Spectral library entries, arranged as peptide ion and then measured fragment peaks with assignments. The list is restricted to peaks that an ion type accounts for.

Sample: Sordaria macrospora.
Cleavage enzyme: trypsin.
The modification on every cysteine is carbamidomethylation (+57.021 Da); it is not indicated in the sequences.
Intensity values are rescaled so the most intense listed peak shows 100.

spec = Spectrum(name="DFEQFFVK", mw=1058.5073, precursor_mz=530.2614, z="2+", mz_values=np.array([84.045, 84.081, 88.040, 101.071, 102.055, 120.081, 129.102, 130.086, 147.113, 219.149, 228.170, 235.107, 240.098, 245.092, 246.181, 247.144, 249.123, 258.107, 263.103, 267.148, 276.134, 277.118, 295.144, 374.135, 387.166, 392.145, 393.249, 394.212, 405.178, 423.203, 540.319, 552.248, 651.348, 668.373, 779.410, 797.419]), intensity_values=np.array([1, 3, 6, 2, 3, 28, 4, 8, 17, 1, 2, 100, 5, 4, 10, 1, 3, 5, 13, 2, 3, 2, 6, 1, 11, 2, 12, 1, 10, 4, 12, 4, 8, 11, 8, 27]), annotation=["E-H2O immonium", "K-NH3 immonium", "a1", "Q immonium", "E immonium", "F immonium", "y1-H2O", "y1-NH3", "y1", "int FV-CO", "y2-H2O", "a2", "int EQ-H2O", "b2-H2O", "y2", "int FV", "int FE-CO", "int EQ", "b2", "int FF-CO", "int QF", "int FE", "int FF", "b3-H2O", "int FEQ-H2O", "b3", "y3", "int FFV", "int FEQ", "int QFF", "y4", "int FEQF", "y5-NH3", "y5", "y6-H2O", "y6"])
Assignment confidence: 99%

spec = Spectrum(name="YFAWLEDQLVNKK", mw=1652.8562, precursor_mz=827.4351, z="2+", mz_values=np.array([120.081, 129.102, 130.086, 136.076, 147.113, 159.091, 230.129, 243.142, 258.124, 272.175, 275.207, 283.144, 300.170, 311.138, 372.223, 382.175, 389.249, 405.192, 486.219, 488.323, 540.263, 568.255, 601.400, 672.371, 681.335, 712.429, 729.463, 844.491, 955.517, 956.500, 973.527, 1069.572, 1086.606, 1272.681, 1326.714, 1343.719]), intensity_values=np.array([27, 20, 4, 58, 12, 37, 10, 5, 28, 8, 8, 100, 6, 92, 7, 62, 33, 8, 5, 19, 14, 13, 10, 7, 11, 6, 18, 22, 4, 11, 56, 8, 74, 13, 6, 10]), annotation=["F immonium", "y1-H2O", "y1-NH3", "Y immonium", "y1", "W immonium", "int AW-CO", "int NK", "int AW", "int WL-CO", "y2", "a2", "int WL", "b2", "y3-NH3", "b3", "y3", "int FAW", "int LEDQ", "y4", "a4", "b4", "y5", "y11 2+", "b5", "y6-NH3", "y6", "y7", "y8-H2O", "y8-NH3", "y8", "y9-NH3", "y9", "y10", "y11-NH3", "y11"])
Assignment confidence: 99%